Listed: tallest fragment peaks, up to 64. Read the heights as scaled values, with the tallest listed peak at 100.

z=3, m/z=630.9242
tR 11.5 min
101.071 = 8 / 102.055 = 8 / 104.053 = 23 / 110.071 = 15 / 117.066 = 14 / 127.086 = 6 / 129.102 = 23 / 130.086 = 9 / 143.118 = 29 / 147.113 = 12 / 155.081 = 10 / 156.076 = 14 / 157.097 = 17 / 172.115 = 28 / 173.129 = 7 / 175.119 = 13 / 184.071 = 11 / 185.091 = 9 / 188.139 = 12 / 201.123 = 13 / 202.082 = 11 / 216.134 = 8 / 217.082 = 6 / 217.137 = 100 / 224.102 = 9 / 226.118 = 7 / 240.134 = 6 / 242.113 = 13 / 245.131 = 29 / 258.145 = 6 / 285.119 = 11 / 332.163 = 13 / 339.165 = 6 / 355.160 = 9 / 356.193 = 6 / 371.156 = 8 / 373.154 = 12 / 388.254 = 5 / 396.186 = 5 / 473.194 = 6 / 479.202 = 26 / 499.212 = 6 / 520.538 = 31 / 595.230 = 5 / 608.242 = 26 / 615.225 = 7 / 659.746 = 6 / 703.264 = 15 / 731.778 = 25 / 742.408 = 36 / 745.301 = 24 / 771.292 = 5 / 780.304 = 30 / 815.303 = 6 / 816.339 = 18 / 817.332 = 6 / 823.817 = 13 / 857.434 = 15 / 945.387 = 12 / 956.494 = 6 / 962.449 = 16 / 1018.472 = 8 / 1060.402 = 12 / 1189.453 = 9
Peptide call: MLSPGSEEDEAHEGC[Carbamidomethyl]SR (prob. 0.99)
Modifications: carbamidomethylation on C15
Chemical formula: C73H115N23O32S2
Monoisotopic mass: 1889.7520 Da
Protein: Synaptotagmin-7 (SYT7, O43581)
Location: 117-133
Precursor neutral mass: 1889.751 Da
Order taken from the database: M1-L2, G14-C15
Ion assignments: 102.055: imm. E, 104.053: imm. M, 110.071: imm. H, 127.086: int(PG-CO), 155.081: int(PG), 157.097: int(SP-CO), 173.129: int(LS-CO), 175.119: y(1), 185.091: int(SP), 201.123: int(LS), 217.082: int(SE), 217.137: a(2), 224.102: int(SPG-H2O), 242.113: int(SPG), 245.131: b(2), 332.163: b(3), 371.156: int(PGSE), 373.154: y(6)++, 473.194: y(8)++, 479.202: y(4), 520.538: y(14)+++, 595.230: y(10)++, 608.242: y(5), 615.225: int(PGSEED), 659.746: y(11)++, 703.264: y(12)++, 731.778: y(13)++, 745.301: y(6), 771.292: y(14)-H2O++, 780.304: y(14)++, 815.303: b(15)++, 816.339: y(7), 823.817: y(15)++, 945.387: y(8), 1060.402: y(9), 1189.453: y(10)

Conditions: This sample is of Homo sapiens origin. Experimental condition: run type: fraction series; material: post-mortem brain tissue; clinical group: dementia; fraction: ERLIC fraction 11. Fragmentation | HCD.